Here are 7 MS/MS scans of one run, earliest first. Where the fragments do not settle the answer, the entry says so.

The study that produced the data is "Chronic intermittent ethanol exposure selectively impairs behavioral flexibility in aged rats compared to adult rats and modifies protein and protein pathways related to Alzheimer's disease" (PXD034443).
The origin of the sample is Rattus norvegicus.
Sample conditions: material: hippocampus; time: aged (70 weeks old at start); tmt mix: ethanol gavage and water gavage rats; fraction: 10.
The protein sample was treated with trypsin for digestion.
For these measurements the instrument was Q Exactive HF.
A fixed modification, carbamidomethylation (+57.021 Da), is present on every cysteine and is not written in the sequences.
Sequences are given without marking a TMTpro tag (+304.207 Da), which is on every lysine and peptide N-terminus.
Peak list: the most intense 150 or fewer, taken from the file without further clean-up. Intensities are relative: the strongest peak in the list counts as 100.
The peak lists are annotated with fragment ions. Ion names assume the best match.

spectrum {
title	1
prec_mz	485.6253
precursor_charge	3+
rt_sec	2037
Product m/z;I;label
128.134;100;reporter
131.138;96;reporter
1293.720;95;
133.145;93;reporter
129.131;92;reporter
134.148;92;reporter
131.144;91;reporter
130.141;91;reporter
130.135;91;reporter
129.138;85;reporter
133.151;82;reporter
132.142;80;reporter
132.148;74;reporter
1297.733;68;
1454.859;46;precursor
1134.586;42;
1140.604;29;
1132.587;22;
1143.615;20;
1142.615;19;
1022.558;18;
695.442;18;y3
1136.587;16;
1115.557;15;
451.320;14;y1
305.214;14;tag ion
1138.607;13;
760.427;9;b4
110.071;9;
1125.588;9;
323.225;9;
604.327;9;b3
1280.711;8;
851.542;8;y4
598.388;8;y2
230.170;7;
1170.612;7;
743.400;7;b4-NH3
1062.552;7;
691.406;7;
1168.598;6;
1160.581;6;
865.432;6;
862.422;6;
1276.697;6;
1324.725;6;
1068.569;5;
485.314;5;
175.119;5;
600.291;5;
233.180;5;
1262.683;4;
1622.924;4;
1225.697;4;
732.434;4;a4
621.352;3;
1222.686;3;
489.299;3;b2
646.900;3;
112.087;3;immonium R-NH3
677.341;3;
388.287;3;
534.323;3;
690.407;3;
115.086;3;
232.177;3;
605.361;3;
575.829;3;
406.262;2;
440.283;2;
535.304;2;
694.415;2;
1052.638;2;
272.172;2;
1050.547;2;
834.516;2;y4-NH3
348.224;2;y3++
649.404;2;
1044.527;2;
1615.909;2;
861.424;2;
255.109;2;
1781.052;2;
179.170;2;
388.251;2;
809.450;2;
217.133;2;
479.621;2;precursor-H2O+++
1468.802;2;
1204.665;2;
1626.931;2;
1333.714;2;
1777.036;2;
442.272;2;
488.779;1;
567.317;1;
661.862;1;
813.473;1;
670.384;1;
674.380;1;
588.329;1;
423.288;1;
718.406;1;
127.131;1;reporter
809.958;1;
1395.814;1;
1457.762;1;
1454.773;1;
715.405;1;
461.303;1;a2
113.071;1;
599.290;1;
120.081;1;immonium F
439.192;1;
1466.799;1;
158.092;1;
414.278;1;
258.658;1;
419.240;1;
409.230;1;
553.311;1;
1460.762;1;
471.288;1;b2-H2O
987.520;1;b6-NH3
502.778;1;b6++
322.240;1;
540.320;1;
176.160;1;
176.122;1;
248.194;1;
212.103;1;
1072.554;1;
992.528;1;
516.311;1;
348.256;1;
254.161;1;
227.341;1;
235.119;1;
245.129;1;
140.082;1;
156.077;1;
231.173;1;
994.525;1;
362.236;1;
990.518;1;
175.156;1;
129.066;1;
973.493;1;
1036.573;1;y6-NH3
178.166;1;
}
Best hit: PSDRPFK - strong, 90%

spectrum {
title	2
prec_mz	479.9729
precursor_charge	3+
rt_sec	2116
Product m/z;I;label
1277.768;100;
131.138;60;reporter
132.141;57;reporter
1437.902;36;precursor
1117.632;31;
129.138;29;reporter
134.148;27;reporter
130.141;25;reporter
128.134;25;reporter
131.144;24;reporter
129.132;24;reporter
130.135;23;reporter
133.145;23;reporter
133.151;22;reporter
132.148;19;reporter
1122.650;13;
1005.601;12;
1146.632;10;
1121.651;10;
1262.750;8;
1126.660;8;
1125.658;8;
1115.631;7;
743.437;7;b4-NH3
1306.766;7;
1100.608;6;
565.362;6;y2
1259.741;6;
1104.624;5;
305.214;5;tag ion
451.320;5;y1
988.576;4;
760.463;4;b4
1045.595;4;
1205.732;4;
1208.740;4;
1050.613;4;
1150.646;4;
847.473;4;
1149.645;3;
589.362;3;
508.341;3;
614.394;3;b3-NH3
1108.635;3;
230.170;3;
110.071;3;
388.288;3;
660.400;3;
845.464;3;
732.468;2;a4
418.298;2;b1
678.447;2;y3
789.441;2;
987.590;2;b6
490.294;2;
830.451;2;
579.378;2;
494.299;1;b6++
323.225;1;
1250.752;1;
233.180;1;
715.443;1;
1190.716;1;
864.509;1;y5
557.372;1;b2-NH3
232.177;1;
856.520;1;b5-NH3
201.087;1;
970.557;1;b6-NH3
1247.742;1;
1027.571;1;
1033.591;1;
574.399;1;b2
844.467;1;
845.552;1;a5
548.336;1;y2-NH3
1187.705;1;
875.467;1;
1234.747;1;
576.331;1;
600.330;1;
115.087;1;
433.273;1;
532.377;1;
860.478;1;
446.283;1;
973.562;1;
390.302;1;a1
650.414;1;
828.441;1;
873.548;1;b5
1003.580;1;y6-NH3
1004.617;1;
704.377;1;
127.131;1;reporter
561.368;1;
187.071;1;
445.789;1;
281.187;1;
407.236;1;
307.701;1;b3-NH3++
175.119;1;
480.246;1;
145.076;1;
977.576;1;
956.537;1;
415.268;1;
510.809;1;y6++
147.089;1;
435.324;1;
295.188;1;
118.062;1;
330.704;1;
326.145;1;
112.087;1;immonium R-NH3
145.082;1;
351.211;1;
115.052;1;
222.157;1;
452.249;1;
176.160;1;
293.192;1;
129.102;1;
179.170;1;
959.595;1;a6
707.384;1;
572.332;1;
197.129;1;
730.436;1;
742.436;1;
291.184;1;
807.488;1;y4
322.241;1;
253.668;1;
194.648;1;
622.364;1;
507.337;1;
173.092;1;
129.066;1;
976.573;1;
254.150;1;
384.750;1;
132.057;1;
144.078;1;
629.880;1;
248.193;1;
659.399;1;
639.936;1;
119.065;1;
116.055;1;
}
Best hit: LRGEINK - strong, 90%

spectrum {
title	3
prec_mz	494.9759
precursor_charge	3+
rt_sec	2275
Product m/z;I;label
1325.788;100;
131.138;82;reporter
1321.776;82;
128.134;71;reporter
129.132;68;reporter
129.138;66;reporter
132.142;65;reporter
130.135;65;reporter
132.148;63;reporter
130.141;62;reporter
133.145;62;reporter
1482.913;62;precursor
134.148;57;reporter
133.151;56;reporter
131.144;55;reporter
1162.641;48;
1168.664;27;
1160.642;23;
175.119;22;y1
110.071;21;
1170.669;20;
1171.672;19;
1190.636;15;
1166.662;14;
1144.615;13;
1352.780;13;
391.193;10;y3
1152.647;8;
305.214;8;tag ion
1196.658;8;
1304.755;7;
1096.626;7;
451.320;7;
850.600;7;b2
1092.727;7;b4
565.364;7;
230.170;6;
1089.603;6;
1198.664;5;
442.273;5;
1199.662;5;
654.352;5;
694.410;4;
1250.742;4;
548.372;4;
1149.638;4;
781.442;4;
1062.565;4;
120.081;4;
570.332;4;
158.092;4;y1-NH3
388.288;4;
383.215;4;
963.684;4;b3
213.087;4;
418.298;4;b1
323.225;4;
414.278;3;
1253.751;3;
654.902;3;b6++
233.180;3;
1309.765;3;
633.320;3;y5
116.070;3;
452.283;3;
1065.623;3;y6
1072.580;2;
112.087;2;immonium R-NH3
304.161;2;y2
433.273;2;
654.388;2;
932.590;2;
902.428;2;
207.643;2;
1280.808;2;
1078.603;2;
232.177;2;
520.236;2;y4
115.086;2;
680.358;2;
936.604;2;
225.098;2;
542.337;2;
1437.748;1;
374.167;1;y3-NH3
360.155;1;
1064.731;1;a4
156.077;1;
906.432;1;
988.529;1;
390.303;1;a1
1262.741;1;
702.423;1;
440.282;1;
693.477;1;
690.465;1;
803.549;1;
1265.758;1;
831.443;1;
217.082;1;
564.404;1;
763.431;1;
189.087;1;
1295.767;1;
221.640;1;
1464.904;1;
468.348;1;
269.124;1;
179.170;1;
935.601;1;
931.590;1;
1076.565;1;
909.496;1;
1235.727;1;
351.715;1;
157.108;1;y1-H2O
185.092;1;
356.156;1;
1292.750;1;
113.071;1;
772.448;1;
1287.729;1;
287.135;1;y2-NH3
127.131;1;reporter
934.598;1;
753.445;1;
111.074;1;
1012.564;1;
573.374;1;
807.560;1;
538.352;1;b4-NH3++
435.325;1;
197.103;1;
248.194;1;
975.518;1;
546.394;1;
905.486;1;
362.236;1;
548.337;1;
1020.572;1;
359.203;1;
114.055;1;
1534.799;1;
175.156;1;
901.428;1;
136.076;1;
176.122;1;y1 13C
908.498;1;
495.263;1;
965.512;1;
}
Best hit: LKLESER - weak, 45%; else IKLESER - weak, 45%

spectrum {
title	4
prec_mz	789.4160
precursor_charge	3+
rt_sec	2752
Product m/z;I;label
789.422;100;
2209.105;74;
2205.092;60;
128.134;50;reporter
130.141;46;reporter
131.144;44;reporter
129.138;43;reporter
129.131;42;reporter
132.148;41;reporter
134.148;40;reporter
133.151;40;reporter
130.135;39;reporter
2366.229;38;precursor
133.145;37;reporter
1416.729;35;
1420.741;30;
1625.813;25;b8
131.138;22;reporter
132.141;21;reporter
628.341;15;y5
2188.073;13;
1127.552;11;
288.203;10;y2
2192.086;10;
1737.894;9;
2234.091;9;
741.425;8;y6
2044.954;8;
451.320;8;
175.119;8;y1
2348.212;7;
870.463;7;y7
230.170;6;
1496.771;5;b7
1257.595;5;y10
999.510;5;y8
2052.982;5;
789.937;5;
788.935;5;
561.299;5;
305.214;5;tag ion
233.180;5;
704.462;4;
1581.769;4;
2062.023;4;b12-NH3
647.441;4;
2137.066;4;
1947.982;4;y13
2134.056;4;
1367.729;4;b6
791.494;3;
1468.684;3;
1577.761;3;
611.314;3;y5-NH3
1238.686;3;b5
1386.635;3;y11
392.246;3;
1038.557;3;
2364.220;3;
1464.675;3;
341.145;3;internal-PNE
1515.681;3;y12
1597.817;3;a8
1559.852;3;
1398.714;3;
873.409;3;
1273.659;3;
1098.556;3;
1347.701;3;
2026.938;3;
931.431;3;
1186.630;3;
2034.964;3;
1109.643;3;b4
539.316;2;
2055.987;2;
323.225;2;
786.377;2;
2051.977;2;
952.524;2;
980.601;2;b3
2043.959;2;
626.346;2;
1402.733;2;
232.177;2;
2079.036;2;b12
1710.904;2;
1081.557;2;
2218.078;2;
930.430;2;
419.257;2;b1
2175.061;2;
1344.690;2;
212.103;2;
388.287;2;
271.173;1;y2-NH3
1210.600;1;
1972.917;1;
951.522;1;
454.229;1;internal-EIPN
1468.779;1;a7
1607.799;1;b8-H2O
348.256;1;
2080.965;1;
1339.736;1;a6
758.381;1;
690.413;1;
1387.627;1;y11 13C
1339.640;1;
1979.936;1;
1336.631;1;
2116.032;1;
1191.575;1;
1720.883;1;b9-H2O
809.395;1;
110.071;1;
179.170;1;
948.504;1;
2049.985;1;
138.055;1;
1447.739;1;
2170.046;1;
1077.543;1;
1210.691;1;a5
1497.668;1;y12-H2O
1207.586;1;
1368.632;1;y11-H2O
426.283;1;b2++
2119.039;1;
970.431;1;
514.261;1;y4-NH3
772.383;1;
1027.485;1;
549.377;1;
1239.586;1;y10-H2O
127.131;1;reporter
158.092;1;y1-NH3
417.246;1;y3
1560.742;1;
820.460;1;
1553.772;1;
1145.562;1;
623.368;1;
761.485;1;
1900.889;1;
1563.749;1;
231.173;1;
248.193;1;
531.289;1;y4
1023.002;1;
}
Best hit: NKEEEEEEIPNEIR - very strong, 99%

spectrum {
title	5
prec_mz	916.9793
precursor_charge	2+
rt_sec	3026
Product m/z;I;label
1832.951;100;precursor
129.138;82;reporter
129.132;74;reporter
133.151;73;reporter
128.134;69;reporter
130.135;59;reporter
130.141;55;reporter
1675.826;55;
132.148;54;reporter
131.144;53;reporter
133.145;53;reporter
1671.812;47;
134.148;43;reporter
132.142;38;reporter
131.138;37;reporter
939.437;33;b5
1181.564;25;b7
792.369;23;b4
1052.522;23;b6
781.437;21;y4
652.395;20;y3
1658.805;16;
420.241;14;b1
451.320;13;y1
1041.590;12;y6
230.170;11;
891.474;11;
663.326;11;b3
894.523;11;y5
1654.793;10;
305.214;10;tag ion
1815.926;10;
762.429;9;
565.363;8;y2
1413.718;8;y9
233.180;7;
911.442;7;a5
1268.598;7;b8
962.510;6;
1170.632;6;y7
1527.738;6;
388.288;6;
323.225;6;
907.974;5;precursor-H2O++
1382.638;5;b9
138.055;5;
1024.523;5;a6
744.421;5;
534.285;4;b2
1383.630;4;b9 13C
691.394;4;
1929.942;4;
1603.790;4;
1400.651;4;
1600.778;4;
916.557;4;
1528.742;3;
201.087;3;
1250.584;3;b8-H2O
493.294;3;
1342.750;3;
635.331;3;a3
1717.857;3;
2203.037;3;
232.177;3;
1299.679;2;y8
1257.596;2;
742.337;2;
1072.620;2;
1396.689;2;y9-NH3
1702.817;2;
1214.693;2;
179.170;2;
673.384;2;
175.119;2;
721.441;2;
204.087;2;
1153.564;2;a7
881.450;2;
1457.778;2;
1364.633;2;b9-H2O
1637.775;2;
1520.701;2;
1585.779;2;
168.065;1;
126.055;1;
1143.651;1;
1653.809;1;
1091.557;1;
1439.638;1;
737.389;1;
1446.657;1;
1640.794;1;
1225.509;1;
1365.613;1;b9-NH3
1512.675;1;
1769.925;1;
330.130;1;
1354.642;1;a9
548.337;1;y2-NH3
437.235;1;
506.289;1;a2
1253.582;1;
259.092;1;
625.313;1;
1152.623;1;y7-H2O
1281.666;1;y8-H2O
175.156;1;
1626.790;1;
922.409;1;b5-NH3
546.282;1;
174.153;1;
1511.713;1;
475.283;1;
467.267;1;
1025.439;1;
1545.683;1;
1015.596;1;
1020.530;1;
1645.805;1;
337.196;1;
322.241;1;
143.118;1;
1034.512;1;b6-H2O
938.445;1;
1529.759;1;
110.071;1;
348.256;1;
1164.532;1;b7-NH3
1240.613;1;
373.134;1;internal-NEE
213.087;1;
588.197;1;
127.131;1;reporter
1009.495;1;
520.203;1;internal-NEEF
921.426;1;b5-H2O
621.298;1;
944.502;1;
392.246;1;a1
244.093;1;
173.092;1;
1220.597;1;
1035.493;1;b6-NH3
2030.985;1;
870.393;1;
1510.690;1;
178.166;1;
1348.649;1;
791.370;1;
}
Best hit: DNEEFIESNK - very strong, 99%

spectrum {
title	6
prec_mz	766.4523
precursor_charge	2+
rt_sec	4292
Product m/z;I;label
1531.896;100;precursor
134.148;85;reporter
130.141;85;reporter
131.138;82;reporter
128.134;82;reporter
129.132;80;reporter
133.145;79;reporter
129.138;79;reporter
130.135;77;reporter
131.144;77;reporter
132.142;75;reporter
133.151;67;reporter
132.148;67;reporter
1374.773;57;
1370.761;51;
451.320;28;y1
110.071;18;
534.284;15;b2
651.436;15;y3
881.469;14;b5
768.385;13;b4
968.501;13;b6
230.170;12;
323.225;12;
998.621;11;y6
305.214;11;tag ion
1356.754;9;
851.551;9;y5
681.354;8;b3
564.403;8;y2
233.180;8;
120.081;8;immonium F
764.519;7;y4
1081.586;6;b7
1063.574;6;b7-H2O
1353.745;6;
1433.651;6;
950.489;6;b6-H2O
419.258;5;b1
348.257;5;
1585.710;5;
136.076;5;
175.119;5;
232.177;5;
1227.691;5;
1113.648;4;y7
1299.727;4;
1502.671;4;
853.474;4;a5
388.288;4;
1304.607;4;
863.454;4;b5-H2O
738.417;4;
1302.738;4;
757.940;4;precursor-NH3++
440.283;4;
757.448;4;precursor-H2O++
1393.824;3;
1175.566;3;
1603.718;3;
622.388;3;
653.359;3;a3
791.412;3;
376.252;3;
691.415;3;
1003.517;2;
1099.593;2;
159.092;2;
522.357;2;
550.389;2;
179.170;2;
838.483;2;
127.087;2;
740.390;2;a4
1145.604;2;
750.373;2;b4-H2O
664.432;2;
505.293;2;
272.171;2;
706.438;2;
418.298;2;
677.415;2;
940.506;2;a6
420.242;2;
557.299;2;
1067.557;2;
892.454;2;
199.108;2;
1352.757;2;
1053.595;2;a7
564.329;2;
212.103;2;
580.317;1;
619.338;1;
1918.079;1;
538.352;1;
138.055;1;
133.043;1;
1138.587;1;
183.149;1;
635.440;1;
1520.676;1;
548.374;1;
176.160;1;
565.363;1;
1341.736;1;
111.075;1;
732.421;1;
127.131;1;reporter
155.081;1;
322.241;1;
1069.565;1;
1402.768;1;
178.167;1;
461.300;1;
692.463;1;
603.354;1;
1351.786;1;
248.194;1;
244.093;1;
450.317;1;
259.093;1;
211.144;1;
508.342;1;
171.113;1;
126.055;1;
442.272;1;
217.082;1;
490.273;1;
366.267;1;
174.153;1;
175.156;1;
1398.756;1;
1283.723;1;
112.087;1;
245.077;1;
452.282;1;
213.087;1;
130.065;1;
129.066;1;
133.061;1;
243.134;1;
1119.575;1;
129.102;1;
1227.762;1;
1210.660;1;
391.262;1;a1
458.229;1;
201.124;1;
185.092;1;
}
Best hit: NDFSLSLK - very strong, 99%

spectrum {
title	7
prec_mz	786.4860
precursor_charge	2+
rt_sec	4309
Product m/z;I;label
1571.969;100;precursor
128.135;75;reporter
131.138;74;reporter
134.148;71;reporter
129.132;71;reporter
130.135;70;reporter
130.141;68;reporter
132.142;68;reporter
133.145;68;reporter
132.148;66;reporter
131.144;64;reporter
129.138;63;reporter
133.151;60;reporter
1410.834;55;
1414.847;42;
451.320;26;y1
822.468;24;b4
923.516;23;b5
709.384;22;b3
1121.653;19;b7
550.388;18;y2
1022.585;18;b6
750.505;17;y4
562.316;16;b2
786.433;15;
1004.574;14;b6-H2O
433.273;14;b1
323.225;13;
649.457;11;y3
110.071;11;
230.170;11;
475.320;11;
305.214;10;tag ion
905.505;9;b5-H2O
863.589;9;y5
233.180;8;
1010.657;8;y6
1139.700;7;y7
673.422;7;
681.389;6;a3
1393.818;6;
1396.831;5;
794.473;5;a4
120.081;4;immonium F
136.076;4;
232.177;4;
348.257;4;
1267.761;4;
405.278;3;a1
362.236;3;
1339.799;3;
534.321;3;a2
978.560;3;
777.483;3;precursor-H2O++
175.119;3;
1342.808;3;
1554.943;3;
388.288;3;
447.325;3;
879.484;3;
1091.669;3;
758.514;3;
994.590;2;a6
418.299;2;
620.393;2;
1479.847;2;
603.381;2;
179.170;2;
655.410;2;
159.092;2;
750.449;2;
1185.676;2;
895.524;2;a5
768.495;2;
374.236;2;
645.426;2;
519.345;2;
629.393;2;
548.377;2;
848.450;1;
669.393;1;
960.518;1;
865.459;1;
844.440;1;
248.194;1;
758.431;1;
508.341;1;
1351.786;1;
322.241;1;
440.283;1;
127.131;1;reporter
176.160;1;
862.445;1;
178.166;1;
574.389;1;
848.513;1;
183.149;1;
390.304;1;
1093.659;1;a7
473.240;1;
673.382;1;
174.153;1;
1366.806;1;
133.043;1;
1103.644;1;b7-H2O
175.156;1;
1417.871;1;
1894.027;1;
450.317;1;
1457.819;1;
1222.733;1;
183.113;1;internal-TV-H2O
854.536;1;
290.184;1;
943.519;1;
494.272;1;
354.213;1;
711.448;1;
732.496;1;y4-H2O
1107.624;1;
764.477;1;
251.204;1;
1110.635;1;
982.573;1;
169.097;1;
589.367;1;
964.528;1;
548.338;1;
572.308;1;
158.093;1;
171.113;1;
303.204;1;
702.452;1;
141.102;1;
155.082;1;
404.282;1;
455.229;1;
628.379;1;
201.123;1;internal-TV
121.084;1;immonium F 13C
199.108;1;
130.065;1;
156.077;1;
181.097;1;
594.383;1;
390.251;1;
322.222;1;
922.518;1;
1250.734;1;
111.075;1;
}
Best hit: QEFLTVVK - very strong, 99%